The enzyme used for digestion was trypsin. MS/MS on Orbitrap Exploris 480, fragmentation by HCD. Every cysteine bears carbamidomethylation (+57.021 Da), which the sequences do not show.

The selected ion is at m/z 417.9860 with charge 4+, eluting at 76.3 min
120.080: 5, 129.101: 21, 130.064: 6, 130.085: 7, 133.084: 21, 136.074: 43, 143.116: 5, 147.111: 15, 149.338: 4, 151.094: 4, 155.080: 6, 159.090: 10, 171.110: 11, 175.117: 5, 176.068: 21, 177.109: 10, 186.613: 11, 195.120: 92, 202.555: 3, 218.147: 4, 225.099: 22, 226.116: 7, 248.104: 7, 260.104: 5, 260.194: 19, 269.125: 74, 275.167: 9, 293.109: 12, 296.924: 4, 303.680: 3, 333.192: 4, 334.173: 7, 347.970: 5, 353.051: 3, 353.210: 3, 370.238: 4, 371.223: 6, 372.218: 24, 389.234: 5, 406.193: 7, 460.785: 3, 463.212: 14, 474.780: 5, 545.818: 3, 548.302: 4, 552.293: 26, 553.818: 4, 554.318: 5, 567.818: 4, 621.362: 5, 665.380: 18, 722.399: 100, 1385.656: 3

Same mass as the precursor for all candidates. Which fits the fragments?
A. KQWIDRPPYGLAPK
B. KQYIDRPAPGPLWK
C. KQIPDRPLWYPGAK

(C)

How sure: secure
Peak annotations: y1-H2O (129.101) | y1-NH3 (130.085) | imm. Y (136.074) | y1 (147.111) | imm. W (159.090) | b3-NH3++ (177.109) | y4++ (186.613) | y2 (218.147) | y3 (275.167) | b3-NH3 (353.210) | b3 (370.238) | y4 (372.218) | b8++ (474.780) | b9++ (567.818)